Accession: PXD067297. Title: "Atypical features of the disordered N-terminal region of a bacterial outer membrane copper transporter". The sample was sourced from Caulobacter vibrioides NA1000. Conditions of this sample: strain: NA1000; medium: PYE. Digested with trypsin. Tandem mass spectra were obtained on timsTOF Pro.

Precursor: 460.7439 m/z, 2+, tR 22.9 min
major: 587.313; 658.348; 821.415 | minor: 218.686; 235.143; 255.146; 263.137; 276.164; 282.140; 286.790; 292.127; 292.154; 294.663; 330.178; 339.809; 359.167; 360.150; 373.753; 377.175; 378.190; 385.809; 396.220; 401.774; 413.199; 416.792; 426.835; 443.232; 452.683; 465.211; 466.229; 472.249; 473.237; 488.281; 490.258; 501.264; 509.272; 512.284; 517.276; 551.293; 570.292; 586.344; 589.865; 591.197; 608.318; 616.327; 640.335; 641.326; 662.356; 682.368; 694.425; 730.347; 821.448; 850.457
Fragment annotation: 377.175 [y_3], 490.258 [y_4], 587.313 [y_5], 658.348 [y_6], 821.415 [y_7], 263.137 [b_2], 359.167 [y_3-H2O], 360.150 [y_3-NH3], 472.249 [y_4-H2O], 473.237 [y_4-NH3], 640.335 [y_6-H2O], 641.326 [y_6-NH3], 235.143 [a_2], 413.199 [internal PLSD]
Plausible peptides:
1. VYAPLSDR: 0.99
Chemical formula: C41H65N11O13
Calculated mass: 919.4763 Da
Mass error: -3.3 ppm
Bonds covered: 5 of 7
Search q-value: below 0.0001
Taxon: Caulobacter vibrioides
Measured neutral mass: 919.473 Da
Specificity: one end was not made by the enzyme
Residues the ladder does not order: S6-R8